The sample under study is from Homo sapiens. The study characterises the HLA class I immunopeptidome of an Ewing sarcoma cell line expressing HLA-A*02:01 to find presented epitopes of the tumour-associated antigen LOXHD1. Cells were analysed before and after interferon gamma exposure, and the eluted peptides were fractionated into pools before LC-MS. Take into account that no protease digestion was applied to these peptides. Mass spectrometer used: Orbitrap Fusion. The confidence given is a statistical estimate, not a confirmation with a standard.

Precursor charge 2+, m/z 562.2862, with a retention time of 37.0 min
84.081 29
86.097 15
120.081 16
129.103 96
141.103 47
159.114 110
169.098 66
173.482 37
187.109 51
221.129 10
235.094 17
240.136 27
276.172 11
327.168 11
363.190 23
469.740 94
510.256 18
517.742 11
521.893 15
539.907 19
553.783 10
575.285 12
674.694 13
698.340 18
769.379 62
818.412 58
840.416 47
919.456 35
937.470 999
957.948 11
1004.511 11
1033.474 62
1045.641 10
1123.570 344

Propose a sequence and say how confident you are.
SVPAASTFKDT (0.99)

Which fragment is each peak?
84.08 (K-NH3 immonium) | 120.08 (F immonium) | 159.11 (a2+) | 169.10 (b2-H2O+) | 187.11 (b2+) | 235.09 (y2+) | 240.14 (int PAA) | 276.17 (int FK) | 327.17 (int PAAS) | 363.19 (y3+) | 510.26 (y4+) | 575.29 (int PAASTF) | 698.34 (y6+) | 769.38 (y7+) | 840.42 (y8+) | 919.46 (y9-H2O+) | 937.47 (y9+) | 1004.51 (b10+) | 1123.57 (precursor+)

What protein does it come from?
ETS-related transcription factor Elf-4 (ELF4, Q99607), residues 446 to 456.

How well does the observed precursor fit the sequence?
Calc. m/z 562.2851, error +1.9 ppm.

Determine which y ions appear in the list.
y2, y3, y4, y6, y7, y8 and y9.